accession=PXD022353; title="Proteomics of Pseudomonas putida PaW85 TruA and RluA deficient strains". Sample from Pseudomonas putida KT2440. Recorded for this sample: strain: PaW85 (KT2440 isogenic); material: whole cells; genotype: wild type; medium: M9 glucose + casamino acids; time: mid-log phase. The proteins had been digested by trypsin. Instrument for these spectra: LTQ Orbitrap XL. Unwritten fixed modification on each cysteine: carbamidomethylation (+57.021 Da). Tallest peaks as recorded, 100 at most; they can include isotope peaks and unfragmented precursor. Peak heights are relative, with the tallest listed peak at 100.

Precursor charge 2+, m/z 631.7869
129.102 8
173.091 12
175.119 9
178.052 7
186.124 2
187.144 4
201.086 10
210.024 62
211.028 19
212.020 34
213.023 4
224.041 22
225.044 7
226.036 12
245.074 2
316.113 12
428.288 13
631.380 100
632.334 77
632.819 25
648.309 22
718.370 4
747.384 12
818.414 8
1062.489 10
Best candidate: AEDEAVACIER
Conf.: confident
Elemental formula: C50H83N15O21S
Monoisotopic mass: 1261.5609 Da
Precursor mass error: -1.3 ppm
Matched intensity: 19%
Stretches of unproven order: A1-E2, A7-E10
Peaks accounted for: 173.091 a2, 175.119 y1, 201.086 b2, 316.113 b3, 648.309 y5, 747.384 y6, 818.414 y7, 1062.489 y9